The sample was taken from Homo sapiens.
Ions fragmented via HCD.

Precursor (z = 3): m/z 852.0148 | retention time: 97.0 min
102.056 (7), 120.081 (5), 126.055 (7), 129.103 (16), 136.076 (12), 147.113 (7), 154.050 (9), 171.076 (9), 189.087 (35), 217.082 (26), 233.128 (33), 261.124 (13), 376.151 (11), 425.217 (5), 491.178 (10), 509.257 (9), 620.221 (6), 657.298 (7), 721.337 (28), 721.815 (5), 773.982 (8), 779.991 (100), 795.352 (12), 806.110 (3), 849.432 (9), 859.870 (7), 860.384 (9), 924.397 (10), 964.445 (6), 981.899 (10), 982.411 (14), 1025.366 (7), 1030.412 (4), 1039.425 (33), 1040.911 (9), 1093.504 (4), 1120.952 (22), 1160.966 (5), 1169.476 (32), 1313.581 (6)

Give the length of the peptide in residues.
22 amino acid residues.

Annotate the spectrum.
* 147.113 = y1
* 509.257 = y5
* 721.337 = y7
* 849.432 = y8
* 425.217 = y8++
* 964.445 = y9
* 1093.504 = y10
* 1313.581 = y12
* 657.298 = y12++
* 721.815 = y13++
* 795.352 = y14++
* 859.870 = y15++
* 924.397 = y16++
* 981.899 = y17++
* 1039.425 = y18++
* 1120.952 = y19++
* 1169.476 = y20++
* 779.991 = y20+++
* 217.082 = b2
* 1160.966 = b20++
* 129.103 = y1-H2O
* 1030.412 = y18-H2O++
* 189.087 = a2
* 233.128 = internal-PY-CO
* 261.124 = internal-PY
* 376.151 = internal-PYD
* 491.178 = internal-PYDD
* 620.221 = internal-PYDDE
* 102.056 = E immonium
* 120.081 = F immonium
* 136.076 = Y immonium

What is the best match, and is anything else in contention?
SEPYDDEEFEGYEDKPDTSSSK - 99%